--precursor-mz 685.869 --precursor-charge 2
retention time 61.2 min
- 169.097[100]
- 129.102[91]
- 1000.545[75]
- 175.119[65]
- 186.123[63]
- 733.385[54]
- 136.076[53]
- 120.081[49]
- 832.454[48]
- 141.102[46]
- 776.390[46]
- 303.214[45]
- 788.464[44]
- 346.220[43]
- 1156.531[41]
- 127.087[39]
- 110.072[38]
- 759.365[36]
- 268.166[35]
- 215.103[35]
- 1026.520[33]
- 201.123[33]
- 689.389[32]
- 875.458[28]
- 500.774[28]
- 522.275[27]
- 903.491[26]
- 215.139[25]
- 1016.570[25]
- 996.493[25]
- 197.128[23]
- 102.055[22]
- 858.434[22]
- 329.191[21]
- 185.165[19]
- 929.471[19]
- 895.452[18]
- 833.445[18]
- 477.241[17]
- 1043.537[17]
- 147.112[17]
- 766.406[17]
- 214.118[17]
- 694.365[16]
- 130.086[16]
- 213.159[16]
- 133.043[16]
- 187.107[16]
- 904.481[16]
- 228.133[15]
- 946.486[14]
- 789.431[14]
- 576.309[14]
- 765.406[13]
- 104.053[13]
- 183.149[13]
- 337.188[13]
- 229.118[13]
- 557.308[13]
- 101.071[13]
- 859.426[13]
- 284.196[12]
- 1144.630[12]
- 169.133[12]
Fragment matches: -
Proposed peptide: not identified
Neutral mass: 1369.723 Da

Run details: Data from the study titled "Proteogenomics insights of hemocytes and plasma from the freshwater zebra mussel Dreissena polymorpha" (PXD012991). Source species: Dreissena polymorpha. Digestion protease: trypsin. Spectrometer: Q Exactive.